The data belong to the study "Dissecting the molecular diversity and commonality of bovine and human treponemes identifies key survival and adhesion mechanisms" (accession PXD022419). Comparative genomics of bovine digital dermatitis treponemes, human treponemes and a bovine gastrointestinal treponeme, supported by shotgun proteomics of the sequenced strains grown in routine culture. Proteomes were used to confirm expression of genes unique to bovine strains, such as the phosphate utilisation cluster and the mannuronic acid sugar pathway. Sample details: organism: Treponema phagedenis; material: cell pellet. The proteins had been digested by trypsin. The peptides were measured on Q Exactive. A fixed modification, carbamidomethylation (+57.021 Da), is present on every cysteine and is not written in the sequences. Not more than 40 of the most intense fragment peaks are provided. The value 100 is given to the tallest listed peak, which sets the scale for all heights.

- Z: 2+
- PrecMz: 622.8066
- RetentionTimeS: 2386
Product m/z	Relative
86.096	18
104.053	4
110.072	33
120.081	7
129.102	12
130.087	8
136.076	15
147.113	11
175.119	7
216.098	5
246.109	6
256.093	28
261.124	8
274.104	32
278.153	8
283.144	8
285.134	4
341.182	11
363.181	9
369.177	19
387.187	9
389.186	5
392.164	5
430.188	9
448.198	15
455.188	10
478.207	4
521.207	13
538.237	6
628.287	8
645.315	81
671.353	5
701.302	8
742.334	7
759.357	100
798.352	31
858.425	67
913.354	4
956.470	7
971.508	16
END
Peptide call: DGTLVNPANGMR, 99%
Molecular formula: C50H85N17O18S
Calculated mass: 1243.5979 Da
Mass error: +0.6 ppm
Matched intensity: 62%
Cleavages seen: 6 of 11
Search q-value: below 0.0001
Residues the ladder does not order: D1-T3, P7-N9, G10-M11
Marked peaks: 86.096 -> immonium L/I; 104.053 -> immonium M; 175.119 -> y1; 246.109 -> a3; 256.093 -> b3-H2O; 274.104 -> b3; 363.181 -> y3; 369.177 -> b4-H2O; 387.187 -> b4; 628.287 -> y6-NH3; 645.315 -> y6; 742.334 -> y7-NH3; 759.357 -> y7; 858.425 -> y8; 971.508 -> y9
Another precursor seems to contribute: YFHPYMEMK, 2+, precursor 623.28. Ions: 147.113 -> y1; 278.153 -> y2; 448.198 -> b3; 538.237 -> y4; 701.302 -> y5; 798.352 -> y6